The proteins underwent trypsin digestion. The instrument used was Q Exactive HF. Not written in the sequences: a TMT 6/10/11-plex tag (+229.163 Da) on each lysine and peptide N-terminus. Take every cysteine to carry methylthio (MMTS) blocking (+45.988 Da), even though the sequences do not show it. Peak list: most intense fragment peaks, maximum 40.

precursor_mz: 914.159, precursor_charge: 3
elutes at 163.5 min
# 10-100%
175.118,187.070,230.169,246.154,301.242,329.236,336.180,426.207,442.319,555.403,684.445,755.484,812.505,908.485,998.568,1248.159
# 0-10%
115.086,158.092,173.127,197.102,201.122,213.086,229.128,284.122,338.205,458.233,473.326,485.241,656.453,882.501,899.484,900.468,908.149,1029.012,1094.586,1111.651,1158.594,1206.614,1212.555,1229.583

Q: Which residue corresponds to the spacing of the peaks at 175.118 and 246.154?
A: The difference is 71.036, which corresponds to alanine (A), residue mass 71.037.

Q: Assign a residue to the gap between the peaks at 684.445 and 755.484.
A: Subtraction gives 71.039, which matches the residue mass of alanine (A) (71.037).

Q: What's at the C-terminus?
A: Arginine (R).

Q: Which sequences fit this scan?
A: VLLEAGEGLVTVTPTTGSDGRPDAR (confidence 99%)

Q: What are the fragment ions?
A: {"y1+": 175.118, "y2+": 246.154, "y4+": 458.233, "y6++": 336.180, "y12+": 1229.583, "y18++": 900.468, "y21++": 1029.012, "y24++": 1206.614, "b1+": 329.236, "b2+": 442.319, "b3+": 555.403, "b4+": 684.445, "b5+": 755.484, "b6+": 812.505, "b8+": 998.568, "b9+": 1111.651, "b23++": 1248.159, "y1-NH3+": 158.092, "y2-NH3+": 229.128, "y12-NH3+": 1212.555, "a1+": 301.242, "a4+": 656.453, "prec-H2O+++": 908.149, "prec-NH3+++": 908.485, "internal VT-CO": 173.127, "internal GE": 187.070, "internal VT": 201.122, "internal PD": 213.086, "internal PDA": 284.122, "internal DGRP": 426.207, "intact tag": 230.169}